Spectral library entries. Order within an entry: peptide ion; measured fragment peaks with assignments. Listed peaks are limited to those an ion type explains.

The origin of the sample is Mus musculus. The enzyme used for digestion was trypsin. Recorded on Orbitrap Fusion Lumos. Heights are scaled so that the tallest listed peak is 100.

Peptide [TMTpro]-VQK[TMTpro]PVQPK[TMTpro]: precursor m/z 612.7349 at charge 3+
moz: 305.214; i: 47; label: cleaved tag
moz: 376.288; i: 12; label: a1
moz: 404.283; i: 27; label: b1
moz: 451.320; i: 26; label: y1
moz: 532.342; i: 23; label: b2
moz: 548.373; i: 100; label: y2
moz: 644.915; i: 14; label: b6 2+
moz: 658.421; i: 7; label: y3-H2O
moz: 659.407; i: 14; label: y3-NH3
moz: 676.432; i: 9; label: y3
moz: 855.533; i: 5; label: y5-NH3
moz: 872.552; i: 34; label: y5
moz: 936.648; i: 7; label: a3
moz: 964.643; i: 36; label: b3
moz: 1132.769; i: 7; label: a5
moz: 1160.761; i: 8; label: b5
moz: 1260.824; i: 4; label: a6
moz: 1288.821; i: 7; label: b6
moz: 1432.909; i: 5; label: y7
Reliability: secure, 99%

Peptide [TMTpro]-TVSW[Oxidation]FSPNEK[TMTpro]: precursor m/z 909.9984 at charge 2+
moz: 305.214; i: 76; label: cleaved tag
moz: 378.268; i: 8; label: a1
moz: 406.262; i: 62; label: b1
moz: 451.320; i: 82; label: y1
moz: 477.336; i: 13; label: a2
moz: 505.330; i: 41; label: b2
moz: 562.350; i: 9; label: y2-H2O
moz: 564.366; i: 10; label: a3
moz: 580.364; i: 20; label: y2
moz: 592.362; i: 57; label: b3
moz: 694.403; i: 8; label: y3
moz: 791.458; i: 100; label: y4
moz: 794.436; i: 32; label: b4
moz: 861.465; i: 8; label: y5-NH3
moz: 878.487; i: 45; label: y5
moz: 941.504; i: 25; label: b5
moz: 1000.537; i: 9; label: a6
moz: 1025.557; i: 12; label: y6
moz: 1028.536; i: 41; label: b6
moz: 1209.621; i: 24; label: y7-H2O
moz: 1314.667; i: 10; label: y8
moz: 1368.662; i: 10; label: b9
Reliability: probable, 90%